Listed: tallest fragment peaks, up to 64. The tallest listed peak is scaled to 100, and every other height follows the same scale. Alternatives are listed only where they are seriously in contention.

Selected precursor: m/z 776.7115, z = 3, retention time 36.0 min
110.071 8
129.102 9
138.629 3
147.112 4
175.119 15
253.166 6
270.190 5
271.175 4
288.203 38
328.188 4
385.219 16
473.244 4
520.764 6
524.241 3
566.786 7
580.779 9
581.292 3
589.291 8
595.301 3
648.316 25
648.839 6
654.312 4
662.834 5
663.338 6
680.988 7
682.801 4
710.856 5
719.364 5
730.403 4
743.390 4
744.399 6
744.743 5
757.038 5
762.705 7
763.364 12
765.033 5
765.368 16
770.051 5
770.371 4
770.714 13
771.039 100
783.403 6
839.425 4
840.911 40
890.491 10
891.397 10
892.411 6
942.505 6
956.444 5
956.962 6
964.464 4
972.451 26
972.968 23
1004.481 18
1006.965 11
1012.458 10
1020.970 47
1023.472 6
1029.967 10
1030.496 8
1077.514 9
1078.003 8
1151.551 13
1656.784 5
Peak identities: imm. H = 110.071, y1 = 175.119, b2-NH3 = 253.166, b2 = 270.190, y2-NH3 = 271.175, y2 = 288.203, b5^2 = 328.188, b3 = 385.219, b8^2 = 520.764, b9-NH3^2 = 580.779, b9^2 = 589.291, y5 = 648.316, b10-NH3^2 = 654.312, b10^2 = 662.834, b10^2 13C = 663.338, b11-NH3^2 = 710.856, b11^2 = 719.364, p-H2O^3 = 770.714, p-NH3^3 = 771.039, b12^2 = 783.403, b13^2 = 840.911, y7 = 891.397, b14^2 = 892.411, b15^2 = 956.444, y15^2 = 972.451, y8 = 1004.481, b16-NH3^2 = 1012.458, b16^2 = 1020.970, y16^2 = 1029.967, b17^2 = 1077.514, y9 = 1151.551
Sequence: LRDNREQQHFLQDCQELR (secure, 99%)
Molecular formula: C96H154N34O32S
Precursor error: -2.7 ppm
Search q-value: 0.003
Species: Mus musculus
Observed mass: 2327.113 Da
Residues the ladder does not order: L1-R2, N4-R5, E6-Q8

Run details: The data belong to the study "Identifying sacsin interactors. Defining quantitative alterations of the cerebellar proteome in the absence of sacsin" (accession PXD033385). The study covers Homo sapiens and Mus musculus. Conditions of this sample: strain: C57BL/6; material: cerebellum; genotype: Sacs knockout; extract: whole tissue lysate (8 M urea); method: Orbitrap Exploris 480. The proteins were cleaved with trypsin. Ion dissociation was performed by HCD.